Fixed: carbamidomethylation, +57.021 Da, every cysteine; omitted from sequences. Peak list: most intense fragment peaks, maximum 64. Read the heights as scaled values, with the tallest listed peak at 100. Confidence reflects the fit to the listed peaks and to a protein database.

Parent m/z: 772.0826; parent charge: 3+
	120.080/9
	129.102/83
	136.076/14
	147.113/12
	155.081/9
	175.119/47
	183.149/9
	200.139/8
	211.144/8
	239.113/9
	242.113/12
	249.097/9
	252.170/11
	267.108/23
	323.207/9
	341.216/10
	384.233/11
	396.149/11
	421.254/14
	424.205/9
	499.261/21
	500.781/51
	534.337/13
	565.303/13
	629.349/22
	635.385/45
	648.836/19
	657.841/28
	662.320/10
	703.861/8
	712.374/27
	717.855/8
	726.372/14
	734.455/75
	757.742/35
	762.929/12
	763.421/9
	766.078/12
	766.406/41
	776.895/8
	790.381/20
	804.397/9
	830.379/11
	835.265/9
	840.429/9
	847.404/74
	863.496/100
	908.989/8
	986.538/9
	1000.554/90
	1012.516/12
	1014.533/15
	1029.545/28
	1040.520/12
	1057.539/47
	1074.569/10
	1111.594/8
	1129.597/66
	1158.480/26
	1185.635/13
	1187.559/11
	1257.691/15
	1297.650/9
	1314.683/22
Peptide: (+43.01)-AIRDYQGPLKEHEVTIFVR (secure, 99%)
Elemental formula: C104H164N30O30 | Mass error: +1.3 ppm | Intensity explained: 77% | Cleavages seen: 14 of 18 | Organism: Homo sapiens
Annotation: 175.119 is y1 | 421.254 is y3 | 534.337 is y4 | 635.385 is y5 | 734.455 is y6 | 863.496 is y7 | 1000.554 is y8 | 500.781 is y8++ | 1129.597 is y9 | 565.303 is y9++ | 1257.691 is y10 | 629.349 is y10++ | 762.929 is y13++ | 384.233 is b3 | 499.261 is b4 | 662.320 is b5 | 790.381 is b6 | 847.404 is b7 | 424.205 is b7++ | 1057.539 is b9 | 1185.635 is b10 | 1314.683 is b11 | 657.841 is b11++ | 726.372 is b12++ | 840.429 is b14++ | 1111.594 is y9-H2O | 830.379 is b7-NH3 | 1040.520 is b9-NH3 | 1297.650 is b11-NH3 | 648.836 is b11-H2O++ | 717.855 is b12-NH3++ | 1012.516 is b17-NH3++ | 200.139 is a2 | 1029.545 is a9 | 766.078 is precursor-H2O+++ | 766.406 is precursor-NH3+++ | 155.081 is internal GP | 183.149 is internal PL-CO | 211.144 is internal PL | 239.113 is internal EH-CO | 249.097 is internal EH-H2O | 267.108 is internal EH | 396.149 is internal EHE | 120.080 is Imm-F | 136.076 is Imm-Y

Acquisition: organism=Homo sapiens. Sample conditions: clinical group: histologically normal; time: fetal; material: testis; extract: basic reversed-phase peptide fractionation; method: basic reversed-phase fractionation, LTQ Orbitrap Elite; fraction: 12. Enzyme: trypsin. Ions fragmented via HCD.